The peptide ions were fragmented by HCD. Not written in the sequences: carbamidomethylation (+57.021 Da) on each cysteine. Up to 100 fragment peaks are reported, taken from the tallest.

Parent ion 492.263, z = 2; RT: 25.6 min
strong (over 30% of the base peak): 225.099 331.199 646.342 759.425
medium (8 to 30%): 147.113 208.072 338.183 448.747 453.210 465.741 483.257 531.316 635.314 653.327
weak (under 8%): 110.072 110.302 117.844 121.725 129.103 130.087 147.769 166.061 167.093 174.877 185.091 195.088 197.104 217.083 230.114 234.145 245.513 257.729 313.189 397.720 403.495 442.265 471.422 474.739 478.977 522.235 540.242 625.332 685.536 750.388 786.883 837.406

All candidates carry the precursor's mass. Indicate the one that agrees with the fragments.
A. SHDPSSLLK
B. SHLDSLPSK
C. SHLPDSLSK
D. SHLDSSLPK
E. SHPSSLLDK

SHLDSLPSK, candidate B. How many b and y ions match? 5 for A, 14 for B, 9 for C, 10 for D and 5 for E.

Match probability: 0.99
Annotated peaks:
immonium H: 110.072
y(1)-H2O: 129.103
y(1)-NH3: 130.087
y(1): 147.113
int(PS): 185.091
a(2): 197.104
b(2): 225.099
y(2): 234.145
y(3)-H2O: 313.189
y(3): 331.199
b(3): 338.183
y(8) 2+: 448.747
b(4): 453.210
p-H2O 2+: 483.257
b(5)-H2O: 522.235
y(5): 531.316
b(5): 540.242
a(6): 625.332
b(6)-H2O: 635.314
y(6): 646.342
b(6): 653.327
b(7): 750.388
y(7): 759.425
b(8): 837.406